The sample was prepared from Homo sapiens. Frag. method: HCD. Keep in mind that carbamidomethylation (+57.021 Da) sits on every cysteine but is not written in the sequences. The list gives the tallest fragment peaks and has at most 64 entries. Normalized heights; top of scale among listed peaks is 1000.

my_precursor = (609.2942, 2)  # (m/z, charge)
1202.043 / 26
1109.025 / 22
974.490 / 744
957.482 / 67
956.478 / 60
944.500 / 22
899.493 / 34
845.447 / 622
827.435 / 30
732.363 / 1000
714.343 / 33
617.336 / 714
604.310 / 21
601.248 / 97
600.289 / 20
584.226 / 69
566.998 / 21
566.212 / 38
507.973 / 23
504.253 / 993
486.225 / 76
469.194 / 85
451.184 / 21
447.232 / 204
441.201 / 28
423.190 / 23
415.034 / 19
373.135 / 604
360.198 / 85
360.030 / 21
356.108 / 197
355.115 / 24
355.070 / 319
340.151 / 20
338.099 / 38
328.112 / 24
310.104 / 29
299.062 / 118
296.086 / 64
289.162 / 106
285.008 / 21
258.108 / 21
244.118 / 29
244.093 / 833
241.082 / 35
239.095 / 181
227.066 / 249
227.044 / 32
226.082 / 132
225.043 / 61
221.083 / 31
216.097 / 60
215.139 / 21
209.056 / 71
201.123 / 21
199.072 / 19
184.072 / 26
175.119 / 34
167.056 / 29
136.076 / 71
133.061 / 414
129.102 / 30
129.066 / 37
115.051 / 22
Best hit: DQELDLGSAGGR
Match probability: 0.99
Mods: none | Calculated mass: 1216.5684 Da | Error: +4.5 ppm | Intensity explained: 78% | Bonds covered: 9 of 11 | Protein's organism: Homo sapiens | Precursor neutral mass: 1216.574 Da
Peak labels: 732.363 (y8) | 504.253 (y6) | 244.093 (b2) | 974.490 (y10) | 617.336 (y7) | 845.447 (y9) | 373.135 (b3) | 227.066 (b2-NH3) | 447.232 (y5) | 356.108 (b3-NH3) | 226.082 (b2-H2O) | 289.162 (y3) | 601.248 (b5) | 469.194 (b4-NH3) | 360.198 (y4) | 486.225 (b4) | 584.226 (b5-NH3) | 957.482 (y10-H2O M+1) | 216.097 (a2) | 956.478 (y10-H2O) | 129.066 (int AG) | 175.119 (y1) | 827.435 (y9-H2O) | 244.118 (y6-NH3²⁺) | 115.051 (int GG) | 258.108 (int QE) | 600.289 (parent-H2O²⁺)